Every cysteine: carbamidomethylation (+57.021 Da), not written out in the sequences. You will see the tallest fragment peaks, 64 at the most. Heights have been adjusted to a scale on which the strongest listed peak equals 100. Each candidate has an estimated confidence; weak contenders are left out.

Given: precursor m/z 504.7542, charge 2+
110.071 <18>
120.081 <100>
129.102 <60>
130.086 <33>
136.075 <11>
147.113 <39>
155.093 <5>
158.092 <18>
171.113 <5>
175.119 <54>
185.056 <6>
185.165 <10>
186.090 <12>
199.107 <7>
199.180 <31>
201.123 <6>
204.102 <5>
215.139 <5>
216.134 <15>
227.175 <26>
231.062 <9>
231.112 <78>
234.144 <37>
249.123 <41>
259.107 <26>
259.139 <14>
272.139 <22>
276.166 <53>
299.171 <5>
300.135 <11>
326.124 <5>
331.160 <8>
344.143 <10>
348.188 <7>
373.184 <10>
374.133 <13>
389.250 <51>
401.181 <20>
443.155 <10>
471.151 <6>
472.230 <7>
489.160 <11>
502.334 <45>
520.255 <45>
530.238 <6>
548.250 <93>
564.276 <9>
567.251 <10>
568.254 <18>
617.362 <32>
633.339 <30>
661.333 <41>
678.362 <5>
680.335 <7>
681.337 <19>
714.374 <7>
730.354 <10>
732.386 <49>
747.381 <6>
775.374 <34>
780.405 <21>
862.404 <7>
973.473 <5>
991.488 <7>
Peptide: EFDDLITR
Estimated probability: 90%
Modifications: none | Calculated monoisotopic mass: 1007.4924 Da | Mass error: +1.5 ppm | Bond coverage: 6 of 7 | Precursor neutral mass: 1007.494 Da
Fragment assignments: y1 = 175.119, y2 = 276.166, y3 = 389.250, y4 = 502.334, y5 = 617.362, y6 = 732.386, y1-NH3 = 158.092, y2-NH3 = 259.139, y6-H2O = 714.374, b2-H2O = 259.107, b3-H2O = 374.133, b4-H2O = 489.160, a2 = 249.123, internal-DDL = 344.143, F immonium = 120.081

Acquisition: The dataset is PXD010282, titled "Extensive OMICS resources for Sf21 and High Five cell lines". Organisms in this study: Spodoptera frugiperda and Trichoplusia ni. The sample: strain: Sf21; material: cells; extract: tryptic peptides, high pH reversed-phase prefractionated; method: MaxQuant Andromeda peak list, HCD FTMS. Digestion protease: trypsin. The peak lists were processed by MaxQuant, which moves fragments of known charge to their 1+ m/z.